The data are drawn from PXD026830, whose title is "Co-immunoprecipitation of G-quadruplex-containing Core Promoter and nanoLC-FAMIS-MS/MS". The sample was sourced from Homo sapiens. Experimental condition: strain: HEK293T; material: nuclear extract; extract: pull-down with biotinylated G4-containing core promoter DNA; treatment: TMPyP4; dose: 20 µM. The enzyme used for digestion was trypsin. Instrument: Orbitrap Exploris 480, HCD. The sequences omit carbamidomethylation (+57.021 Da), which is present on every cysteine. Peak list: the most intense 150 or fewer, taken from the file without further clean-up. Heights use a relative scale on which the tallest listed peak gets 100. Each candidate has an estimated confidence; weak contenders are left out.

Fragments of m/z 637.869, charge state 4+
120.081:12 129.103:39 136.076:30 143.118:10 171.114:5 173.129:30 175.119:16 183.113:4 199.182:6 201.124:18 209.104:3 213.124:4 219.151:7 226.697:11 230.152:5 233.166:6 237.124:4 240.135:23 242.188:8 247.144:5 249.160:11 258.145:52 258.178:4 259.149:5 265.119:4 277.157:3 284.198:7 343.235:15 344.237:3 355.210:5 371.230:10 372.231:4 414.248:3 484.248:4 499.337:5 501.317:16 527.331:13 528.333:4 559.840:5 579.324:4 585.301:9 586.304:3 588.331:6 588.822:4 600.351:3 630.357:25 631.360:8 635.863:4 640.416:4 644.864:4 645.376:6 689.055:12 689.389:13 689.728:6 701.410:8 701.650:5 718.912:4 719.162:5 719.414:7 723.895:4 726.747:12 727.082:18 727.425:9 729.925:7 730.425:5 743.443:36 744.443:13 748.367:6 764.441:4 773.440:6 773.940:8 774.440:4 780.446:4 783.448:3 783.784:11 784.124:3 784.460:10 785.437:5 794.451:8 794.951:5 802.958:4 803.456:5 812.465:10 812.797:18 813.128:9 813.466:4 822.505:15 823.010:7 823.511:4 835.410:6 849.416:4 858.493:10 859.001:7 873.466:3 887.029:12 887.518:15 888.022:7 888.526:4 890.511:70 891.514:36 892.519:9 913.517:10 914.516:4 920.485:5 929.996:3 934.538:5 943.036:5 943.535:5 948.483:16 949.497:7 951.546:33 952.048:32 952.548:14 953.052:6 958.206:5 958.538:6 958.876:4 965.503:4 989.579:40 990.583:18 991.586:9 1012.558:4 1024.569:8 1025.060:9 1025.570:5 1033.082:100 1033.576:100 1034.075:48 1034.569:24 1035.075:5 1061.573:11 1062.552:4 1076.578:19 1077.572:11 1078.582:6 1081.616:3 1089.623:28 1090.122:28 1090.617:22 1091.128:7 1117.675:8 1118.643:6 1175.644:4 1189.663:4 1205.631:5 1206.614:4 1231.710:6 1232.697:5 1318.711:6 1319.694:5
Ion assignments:
y1 +R 175.119
y4 +NVI 501.317
y5 +E 630.357
y6 +L 743.443
y7 +F 890.511
y8 +V 989.579
y9 +K 1117.675
y14^2 822.505
y15^2 +E 887.029
y16^2 +E 951.546
y17^2 +Y 1033.082
y17^3 689.055
y18^2 +I 1089.623
y18^3 726.747
y19^3 +L 764.441
y20^3 +G 783.448
y21^3 +S 812.465
b2 +IS 201.124
b3 +G 258.145
b4 +L 371.230
b12 1318.711
b14^2 +LK 780.446
b18^2 1024.569
y16-NH3^2 943.036
b2-H2O 183.113
b3-H2O 240.135
a2 173.129
a3 230.152
a4 343.235
internal GL-CO 143.118
internal GL 171.114
internal VF-CO 219.151
internal LK 242.188
internal VF 247.144
internal IY-CO 249.160
internal IY 277.157
internal GLI 284.198
internal TRGV 414.248
imm(F) 120.081
imm(Y) 136.076
b3 isotope 259.149
a4 isotope 344.237
b4 isotope 372.231
y5 isotope 631.360
y17^3 isotope 689.389
y17^3 2nd isotope 689.728
y18^3 isotope 727.082
y6 isotope 744.443
y21^3 isotope 812.797
y21^3 2nd isotope 813.128
y21^3 3rd isotope 813.466
y14^2 isotope 823.010
y14^2 2nd isotope 823.511
y7 isotope 891.514
y7 2nd isotope 892.519
y16-NH3^2 isotope 943.535
y16^2 isotope 952.048
y16^2 2nd isotope 952.548
y16^2 3rd isotope 953.052
y8 isotope 990.583
y8 2nd isotope 991.586
y17^2 isotope 1033.576
y17^2 2nd isotope 1034.075
y17^2 3rd isotope 1034.569
y18^2 isotope 1090.122
y18^2 2nd isotope 1090.617
Assignment: ISGLIYEETRGVLKVFLENVIR
Certainty: near certain
Monoisotopic mass: 2547.4425 Da | Backbone bonds with an ion: 16 of 21 | From protein: Histone H4 (H4C1, P62805) | Position in protein: 47-68 | Organism: Homo sapiens